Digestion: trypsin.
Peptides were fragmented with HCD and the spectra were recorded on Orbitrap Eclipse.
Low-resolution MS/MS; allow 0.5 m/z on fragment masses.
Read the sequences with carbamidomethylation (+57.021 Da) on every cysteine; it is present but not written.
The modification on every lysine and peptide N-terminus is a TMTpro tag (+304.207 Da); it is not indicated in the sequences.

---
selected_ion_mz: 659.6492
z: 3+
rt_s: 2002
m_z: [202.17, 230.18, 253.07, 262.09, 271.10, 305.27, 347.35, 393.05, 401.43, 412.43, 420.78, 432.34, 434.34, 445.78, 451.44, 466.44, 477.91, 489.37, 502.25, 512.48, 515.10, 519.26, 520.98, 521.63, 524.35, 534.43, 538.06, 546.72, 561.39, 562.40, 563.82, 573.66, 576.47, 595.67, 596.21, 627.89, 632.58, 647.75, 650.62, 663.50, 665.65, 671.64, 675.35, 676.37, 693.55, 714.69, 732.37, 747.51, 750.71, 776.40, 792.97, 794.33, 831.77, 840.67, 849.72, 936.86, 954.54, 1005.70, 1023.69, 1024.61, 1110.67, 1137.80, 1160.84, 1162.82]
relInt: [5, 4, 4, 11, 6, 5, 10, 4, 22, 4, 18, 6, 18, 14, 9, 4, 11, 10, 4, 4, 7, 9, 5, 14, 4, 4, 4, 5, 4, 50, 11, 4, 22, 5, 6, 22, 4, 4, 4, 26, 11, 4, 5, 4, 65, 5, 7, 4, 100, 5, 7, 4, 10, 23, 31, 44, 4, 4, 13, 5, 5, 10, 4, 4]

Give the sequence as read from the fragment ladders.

The neutral mass calculated from the precursor m/z 659.6492 and charge 3+ is 1975.926 Da.

y ions in order from the C-terminus, measured from water plus a proton (19.018):
y(n) 432.34: +413.32 = a stretch that the mass alone does not identify
y(n) 519.26: +86.92 = S
y(n) 576.47: +57.21 = G
y(n) 663.50: +87.03 = S
y(n) 750.71: +87.21 = S
y(n) 849.72: +99.01 = V
y(n) 936.86: +87.14 = S
y(n) 1023.69: +86.83 = S
y(n) 1137.80: +114.11 = N
Going from the last y ion to the whole peptide (MH+): 839.13 = a stretch that the mass alone does not identify

From the N-terminus, the b series, with one proton (1.007) as its origin:
b1 434.34: +433.33 = E with the terminal +304.21
b2 562.40: +128.06 = Q
b3 693.55: +131.15 = M
b4 840.67: +147.12 = perhaps F, or M(+15.99)
b5 954.54: +113.87 = N

Putting the steps together: EQM(147.12 Da)NSSVSSGS(413.32 Da). This is not a full sequence.

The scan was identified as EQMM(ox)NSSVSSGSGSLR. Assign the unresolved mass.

M(ox) weighs 147.035, for the gap of 147.12.
GSLR weighs 413.239, for the gap of 413.32.
Total: 1975.926 Da calculated, 1975.926 Da from the precursor.

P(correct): 85%
Other candidates: EQM(ox)MNSSVSSGSGSLR (prob. 10%)
Fragment matches for the leading candidate:
347.35  b3 2+
432.34  y4
434.34  b1
477.91  b5 2+
512.48  y11 2+
519.26  y5
521.63  b6 2+
534.43  a2
562.40  b2
576.47  y6
663.50  y7
665.65  a3
693.55  b3
750.71  y8
840.67  b4
849.72  y9
936.86  y10
954.54  b5
1005.70  y11-H2O
1023.69  y11
1110.67  b7-H2O
1137.80  y12